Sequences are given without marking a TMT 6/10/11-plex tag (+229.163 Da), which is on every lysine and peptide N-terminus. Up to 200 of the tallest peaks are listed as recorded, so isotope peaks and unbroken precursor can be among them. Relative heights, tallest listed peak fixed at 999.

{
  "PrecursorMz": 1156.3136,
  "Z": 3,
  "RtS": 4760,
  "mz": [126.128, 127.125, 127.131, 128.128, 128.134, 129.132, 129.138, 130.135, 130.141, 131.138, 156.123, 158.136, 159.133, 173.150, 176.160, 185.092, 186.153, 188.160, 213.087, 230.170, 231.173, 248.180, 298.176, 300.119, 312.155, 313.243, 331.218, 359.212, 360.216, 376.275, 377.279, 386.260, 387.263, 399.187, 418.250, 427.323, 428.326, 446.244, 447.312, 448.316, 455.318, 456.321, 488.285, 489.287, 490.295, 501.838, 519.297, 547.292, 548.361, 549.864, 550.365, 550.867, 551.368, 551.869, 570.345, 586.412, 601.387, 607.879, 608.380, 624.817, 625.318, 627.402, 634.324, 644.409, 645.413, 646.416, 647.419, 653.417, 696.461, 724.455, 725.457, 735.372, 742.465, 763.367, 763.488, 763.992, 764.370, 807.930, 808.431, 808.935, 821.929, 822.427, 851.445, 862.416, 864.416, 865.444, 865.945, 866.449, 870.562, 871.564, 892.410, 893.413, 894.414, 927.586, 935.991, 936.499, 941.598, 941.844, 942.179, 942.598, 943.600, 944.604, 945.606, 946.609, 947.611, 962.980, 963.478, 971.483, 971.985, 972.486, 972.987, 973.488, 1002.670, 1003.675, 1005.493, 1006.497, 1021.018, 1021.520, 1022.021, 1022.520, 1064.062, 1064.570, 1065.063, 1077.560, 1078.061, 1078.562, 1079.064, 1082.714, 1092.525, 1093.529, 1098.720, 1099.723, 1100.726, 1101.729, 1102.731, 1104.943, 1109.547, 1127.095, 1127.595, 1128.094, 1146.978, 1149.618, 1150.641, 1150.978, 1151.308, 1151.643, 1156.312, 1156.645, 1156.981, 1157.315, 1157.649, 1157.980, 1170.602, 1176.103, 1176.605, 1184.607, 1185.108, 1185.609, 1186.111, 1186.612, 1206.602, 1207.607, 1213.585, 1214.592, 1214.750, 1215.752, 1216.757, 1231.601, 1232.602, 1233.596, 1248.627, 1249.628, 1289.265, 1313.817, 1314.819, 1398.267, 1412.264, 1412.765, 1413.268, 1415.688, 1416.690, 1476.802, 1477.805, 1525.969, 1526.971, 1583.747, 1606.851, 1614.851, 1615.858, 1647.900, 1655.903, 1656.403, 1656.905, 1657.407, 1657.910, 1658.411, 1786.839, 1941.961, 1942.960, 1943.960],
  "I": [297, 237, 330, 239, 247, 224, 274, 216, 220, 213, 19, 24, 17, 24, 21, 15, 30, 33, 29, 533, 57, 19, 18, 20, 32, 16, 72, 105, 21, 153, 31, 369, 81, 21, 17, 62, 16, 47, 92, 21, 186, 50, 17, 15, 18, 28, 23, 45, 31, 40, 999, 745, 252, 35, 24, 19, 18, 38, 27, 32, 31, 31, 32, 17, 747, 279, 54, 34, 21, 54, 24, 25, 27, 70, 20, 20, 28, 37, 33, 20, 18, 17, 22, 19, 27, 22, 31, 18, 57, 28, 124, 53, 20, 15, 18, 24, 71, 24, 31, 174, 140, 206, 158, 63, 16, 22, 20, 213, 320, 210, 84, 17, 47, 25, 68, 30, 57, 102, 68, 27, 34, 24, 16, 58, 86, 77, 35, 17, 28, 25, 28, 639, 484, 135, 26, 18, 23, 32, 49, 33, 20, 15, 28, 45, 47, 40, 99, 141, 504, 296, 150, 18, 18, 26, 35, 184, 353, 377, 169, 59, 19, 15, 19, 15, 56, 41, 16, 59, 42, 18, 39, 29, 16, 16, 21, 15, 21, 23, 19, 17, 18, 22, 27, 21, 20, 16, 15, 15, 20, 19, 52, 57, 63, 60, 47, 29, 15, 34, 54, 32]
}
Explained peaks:
376.275: y1 +K
447.312: y2 +A
548.361: y3 +T
645.413: y4 +P
1002.670: y5 +K
501.838: y5^2+
1099.723: y6 +P
550.365: y6^2+
1214.750: y7 +D
607.879: y7^2+
1313.817: y8 +V
1525.969: y10 +VL
763.488: y10^2+
359.212: b1 +E
446.244: b2 +S
547.292: b3 +T
634.324: b4 +S
763.367: b5 +E
892.410: b6 +E
1005.493: b7 +L
1092.525: b8 +S
1248.627: b9 +R
624.817: b9^2+
821.929: b13^2+
865.444: b14^2+ +S
1941.961: b16 +PD
971.483: b16^2+
1021.018: b17^2+ +V
1077.560: b18^2+ +L
1127.095: b19^2+ +V
1184.607: b20^2+ +D
627.402: y4-H2O
1231.601: b9-NH3
1415.688: b11-NH3
1176.103: b20-NH3^2+
331.218: a1
418.250: a2
519.297: a3
735.372: a5
864.416: a6
1150.641: precursor-NH3^3+
1156.312: precursor^3+
185.092: internal PS
213.087: internal PD
298.176: internal SPI
300.119: internal SPD
312.155: internal PDV
399.187: internal SPDV
427.323: internal PK-CO
455.318: internal PK
570.345: internal DPK
653.417: internal PKPT
724.455: internal PKPTA
230.170: cleaved tag
126.128: reporter
127.125: reporter
127.131: reporter
128.128: reporter
128.134: reporter
129.132: reporter
129.138: reporter
130.135: reporter
130.141: reporter
131.138: reporter
231.173: cleaved tag 13C
360.216: b1 13C
377.279: y1 13C
428.326: internal PK-CO 13C
448.316: y2 13C
456.321: internal PK 13C
550.867: y6^2+ 13C
551.368: y6^2+ 13C2
551.869: y6^2+ 13C3
608.380: y7^2+ 13C
625.318: b9^2+ 13C
646.416: y4 13C
647.419: y4 13C2
725.457: internal PKPTA 13C
763.992: y10^2+ 13C
764.370: b5 13C
822.427: b13^2+ 13C
865.945: b14^2+ 13C
866.449: b14^2+ 13C2
893.413: b6 13C
894.414: b6 13C2
971.985: b16^2+ 13C
972.486: b16^2+ 13C2
972.987: b16^2+ 13C3
1003.675: y5 13C
1006.497: b7 13C
1021.520: b17^2+ 13C
1022.021: b17^2+ 13C2
1022.520: b17^2+ 13C3
1078.061: b18^2+ 13C
1078.562: b18^2+ 13C2
1079.064: b18^2+ 13C3
1093.529: b8 13C
1100.726: y6 13C
1101.729: y6 13C2
1102.731: y6 13C3
1127.595: b19^2+ 13C
1128.094: b19^2+ 13C2
1150.978: precursor-NH3^3+ 13C
1151.308: precursor-NH3^3+ 13C2
1151.643: precursor-NH3^3+ 13C3
1156.645: precursor^3+ 13C
1156.981: precursor^3+ 13C2
1157.315: precursor^3+ 13C3
1176.605: b20-NH3^2+ 13C
1185.108: b20^2+ 13C
1185.609: b20^2+ 13C2
1186.111: b20^2+ 13C3
1215.752: y7 13C
1216.757: y7 13C2
1232.602: b9-NH3 13C
1233.596: b9-NH3 13C2
1249.628: b9 13C
1314.819: y8 13C
1416.690: b11-NH3 13C
1526.971: y10 13C
1942.960: b16 13C
1943.960: b16 13C2
Putative peptide: ESTSEELSRPSPISPDVLVDPKPTAK (0.99)
Formula: C144[13C]12H259N34[15N]3O50 | Theoretical neutral mass: 3465.9175 Da | Error: +0.4 ppm | Share of listed intensity explained: 82% | Backbone bonds with an ion: 21 of 25 | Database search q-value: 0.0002 | Source protein: GH07049p (Dmel\CG6409, Q9VTC3) | Species: Drosophila melanogaster | Measured neutral mass: 3465.919 Da | Stretches of unproven order: P10-I13, P15-D16

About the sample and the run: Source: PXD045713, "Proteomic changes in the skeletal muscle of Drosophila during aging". Taxon: Drosophila melanogaster. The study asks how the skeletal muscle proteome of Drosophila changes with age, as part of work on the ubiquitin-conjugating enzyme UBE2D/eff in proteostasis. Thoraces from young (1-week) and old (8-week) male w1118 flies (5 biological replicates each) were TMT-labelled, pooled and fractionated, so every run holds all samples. Recorded for this sample: run type: fraction series; strain: w1118; material: thorax (skeletal muscle), male; mixed conditions: age 1 week and 8 weeks; fraction: 13. The peptides result from digestion with trypsin. Setup: Orbitrap Fusion, HCD.